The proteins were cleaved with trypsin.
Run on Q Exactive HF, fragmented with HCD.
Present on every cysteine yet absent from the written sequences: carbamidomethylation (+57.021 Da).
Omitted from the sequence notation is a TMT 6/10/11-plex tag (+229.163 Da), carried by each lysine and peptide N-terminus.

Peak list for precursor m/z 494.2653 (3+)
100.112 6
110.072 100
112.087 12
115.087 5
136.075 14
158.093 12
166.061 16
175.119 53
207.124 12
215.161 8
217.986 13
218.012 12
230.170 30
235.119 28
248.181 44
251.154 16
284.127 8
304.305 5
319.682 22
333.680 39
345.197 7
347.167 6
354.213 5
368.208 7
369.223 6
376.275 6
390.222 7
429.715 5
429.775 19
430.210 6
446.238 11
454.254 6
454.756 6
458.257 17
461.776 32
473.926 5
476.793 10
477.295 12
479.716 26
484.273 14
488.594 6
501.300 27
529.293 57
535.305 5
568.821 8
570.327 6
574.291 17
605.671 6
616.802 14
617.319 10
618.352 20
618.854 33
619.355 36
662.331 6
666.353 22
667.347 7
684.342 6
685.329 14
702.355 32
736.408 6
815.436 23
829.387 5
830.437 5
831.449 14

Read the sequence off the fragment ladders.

The neutral mass calculated from the precursor m/z 494.2653 and charge 3+ is 1479.774 Da.

y ladder as read from the C-terminus, with water plus a proton (19.018) as the base:
y1 175.119: +156.101 = R
y3 347.167: +172.048 = a gap that could be D + G
y4 446.238: +99.071 = V
y5 574.291: +128.053 = Q
y6 702.355: +128.064 = Q
y7 815.436: +113.081 = L/I
From the last y ion to the whole peptide (MH+): 665.35 = an unassigned stretch

We read the b series from the N-terminus, starting from a proton (1.007):
b2 458.257: +457.250 = a gap that could be M + P, or N + N, after taking off the terminal +229.16
b3 529.293: +71.036 = A
b4 666.353: +137.060 = H

Putting the steps together: {457.250}AHLQQV{172.048}R. This is not a full sequence. L stands for leucine or isoleucine, which have the same mass.

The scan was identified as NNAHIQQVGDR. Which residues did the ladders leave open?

457.250: [TMT6plex]-NN, 457.249 by calculation
172.048: GD, 172.048 by calculation
Total: 1479.775 Da calculated, 1479.774 Da from the precursor.

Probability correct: 99%
Peak assignments:
H immonium 110.072
R-NH3 immonium 112.087
y1-NH3 158.093
y1 175.119
cleaved tag 230.170
b4^2 333.680
y3 347.167
b5^2 390.222
y4 446.238
b6^2 454.254
b6^2 M+1 454.756
b2 458.257
prec-NH3^3 488.594
a3 501.300
b3 529.293
y5 574.291
b4 666.353
y6-H2O 684.342
y6-NH3 685.329
y6 702.355
y7 815.436